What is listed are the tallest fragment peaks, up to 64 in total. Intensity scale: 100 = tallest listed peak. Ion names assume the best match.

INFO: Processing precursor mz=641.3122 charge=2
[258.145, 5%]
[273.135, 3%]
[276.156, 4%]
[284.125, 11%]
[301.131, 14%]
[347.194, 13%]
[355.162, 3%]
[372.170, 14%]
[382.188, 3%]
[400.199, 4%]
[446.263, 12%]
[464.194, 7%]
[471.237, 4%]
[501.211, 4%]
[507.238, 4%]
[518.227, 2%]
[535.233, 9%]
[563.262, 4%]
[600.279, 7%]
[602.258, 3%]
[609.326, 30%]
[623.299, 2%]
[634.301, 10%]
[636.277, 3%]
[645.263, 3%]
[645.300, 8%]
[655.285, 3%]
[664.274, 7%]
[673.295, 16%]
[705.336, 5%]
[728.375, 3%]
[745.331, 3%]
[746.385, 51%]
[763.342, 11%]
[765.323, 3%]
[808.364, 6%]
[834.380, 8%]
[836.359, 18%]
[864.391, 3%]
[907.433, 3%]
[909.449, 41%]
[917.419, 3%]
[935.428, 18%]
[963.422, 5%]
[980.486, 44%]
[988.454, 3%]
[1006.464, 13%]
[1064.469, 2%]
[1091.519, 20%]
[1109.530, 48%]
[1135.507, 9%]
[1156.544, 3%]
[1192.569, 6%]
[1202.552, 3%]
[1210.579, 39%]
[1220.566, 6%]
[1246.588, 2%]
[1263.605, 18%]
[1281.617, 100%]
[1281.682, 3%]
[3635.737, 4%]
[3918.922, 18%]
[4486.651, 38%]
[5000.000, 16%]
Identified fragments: [(258.145, "y2-H2O"), (273.135, "internal-YH-CO"), (276.156, "y2"), (284.125, "b3-H2O"), (301.131, "internal-YH"), (347.194, "y3"), (355.162, "b4-H2O"), (372.170, "internal-AYH"), (400.199, "internal-HYV"), (446.263, "y4"), (464.194, "internal-YHY"), (471.237, "internal-HYVA"), (501.211, "internal-EAYH"), (518.227, "b5-H2O"), (535.233, "internal-AYHY"), (563.262, "internal-YHYV"), (609.326, "y5"), (645.300, "a6"), (655.285, "b6-H2O"), (673.295, "b6"), (728.375, "y6-H2O"), (746.385, "y6"), (808.364, "a7"), (836.359, "b7"), (907.433, "a8"), (909.449, "y7"), (917.419, "b8-H2O"), (935.428, "b8"), (980.486, "y8"), (988.454, "b9-H2O"), (1006.464, "b9"), (1091.519, "y9-H2O"), (1109.530, "y9"), (1135.507, "b10"), (1192.569, "y10-H2O"), (1210.579, "y10"), (1281.617, "parent")]
Proposed sequence: ATEAYHYVAEK
Conf.: very strong, 99%
Mods: none
Monoisotopic mass: 1280.6037 Da
Precursor error: +4.8 ppm
Share of listed intensity explained: 75%
Backbone bonds with an ion: 10 of 10
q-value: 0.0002
Precursor neutral mass: 1280.610 Da
Residues the ladder does not order: none

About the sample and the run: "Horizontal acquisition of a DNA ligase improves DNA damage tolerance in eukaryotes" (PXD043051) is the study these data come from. Origin (species): Adineta vaga. Experimental condition: material: whole animal soluble protein extract. The protein sample was treated with trypsin for digestion. Instrument = timsTOF Pro.